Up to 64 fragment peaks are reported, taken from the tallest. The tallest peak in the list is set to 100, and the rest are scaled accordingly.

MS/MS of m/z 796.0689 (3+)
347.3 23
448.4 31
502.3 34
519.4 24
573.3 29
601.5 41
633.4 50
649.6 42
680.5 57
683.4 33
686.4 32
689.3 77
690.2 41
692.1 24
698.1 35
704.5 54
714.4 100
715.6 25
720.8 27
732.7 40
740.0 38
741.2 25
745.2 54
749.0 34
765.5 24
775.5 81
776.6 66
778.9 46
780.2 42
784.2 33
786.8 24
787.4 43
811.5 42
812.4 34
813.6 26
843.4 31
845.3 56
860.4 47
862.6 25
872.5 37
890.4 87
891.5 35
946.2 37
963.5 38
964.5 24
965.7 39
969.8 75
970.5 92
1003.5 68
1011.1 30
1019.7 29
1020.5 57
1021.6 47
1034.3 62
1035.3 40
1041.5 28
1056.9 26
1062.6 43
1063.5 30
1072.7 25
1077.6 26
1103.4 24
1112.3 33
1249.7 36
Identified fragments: 347.3 y3 | 448.4 y4 | 519.4 y5 | 633.4 y6 | 704.5 y7 | 775.5 y8 | 890.4 y9 | 1003.5 y10 | 745.2 y15++ | 845.3 y17++ | 946.2 y19++ | 1019.7 y20++ | 811.5 b7 | 692.1 b13++ | 749.0 b14++ | 1020.5 b20++ | 891.5 y9 isotope
Putative peptide: NFSFTTISTQQGAIDAANATTVK
Confidence: confident, 99%
Alternatives: none
PTMs: none | Monoisotopic mass: 2385.1812 Da | Precursor error: +1.5 ppm | Explained intensity: 30% | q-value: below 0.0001 | Order taken from the database: N1-S3, T9-A13, T21-K23

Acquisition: The study covers Bathymodiolus thermophilus and Bathymodiolus azoricus. Conditions of this sample: material: gill tissue. enzyme=trypsin. Expect fragment mass errors of up to 0.5 m/z.